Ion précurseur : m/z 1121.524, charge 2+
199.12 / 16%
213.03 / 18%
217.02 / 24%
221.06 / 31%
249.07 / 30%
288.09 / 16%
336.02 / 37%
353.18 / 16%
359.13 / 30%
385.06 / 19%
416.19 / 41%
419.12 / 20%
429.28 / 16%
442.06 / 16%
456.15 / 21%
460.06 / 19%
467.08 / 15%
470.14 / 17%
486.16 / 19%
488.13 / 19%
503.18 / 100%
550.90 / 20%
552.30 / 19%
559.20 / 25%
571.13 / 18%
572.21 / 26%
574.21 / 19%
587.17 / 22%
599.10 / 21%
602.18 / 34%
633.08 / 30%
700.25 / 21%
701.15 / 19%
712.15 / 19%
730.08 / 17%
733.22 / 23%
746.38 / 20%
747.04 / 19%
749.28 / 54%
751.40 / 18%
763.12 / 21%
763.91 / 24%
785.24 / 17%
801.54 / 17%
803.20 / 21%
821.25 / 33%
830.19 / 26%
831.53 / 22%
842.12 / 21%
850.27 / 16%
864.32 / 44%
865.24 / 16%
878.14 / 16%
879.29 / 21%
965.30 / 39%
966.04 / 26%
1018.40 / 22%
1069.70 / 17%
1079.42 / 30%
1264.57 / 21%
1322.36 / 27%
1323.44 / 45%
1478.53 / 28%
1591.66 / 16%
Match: TFSEADLGVDEITDFVSGPDK - confident
Modifications: none | Elemental formula: C98H148N22O38 | Bonds covered: 13 of 20 | Measured neutral mass: 2241.033 Da | Stretches of unproven order: T1-F2, E4-D6, D10-I12, P19-K21
Annotated peaks: 221.06 is a2; 249.07 is b2; 336.02 is b3; 359.13 is y3; 416.19 is y4; 486.16 is y5-NH3; 503.18 is y5; 602.18 is y6; 633.08 is b6-H2O; 749.28 is y7; 803.20 is b8-H2O; 821.25 is b8; 864.32 is y8; 865.24 is y8 isotope; 965.30 is y9; 1322.36 is y12; 1478.53 is y14; 1591.66 is y15

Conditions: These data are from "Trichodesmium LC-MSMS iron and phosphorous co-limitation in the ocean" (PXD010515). Sample species: Trichodesmium erythraeum IMS101. Trichodesmium erythraeum IMS101 was grown under replete, iron-limited, phosphorus-limited and Fe/P co-limited conditions. Cell lines had been selected under 380 or 750 ppm CO2 for about 7 years. The study compares label-free proteomes across nutrient and CO2 treatments with three biological replicates each. The enzyme used for digestion was trypsin. Recorded on Orbitrap Fusion. MS2 resolution: low (0.5 m/z tolerance).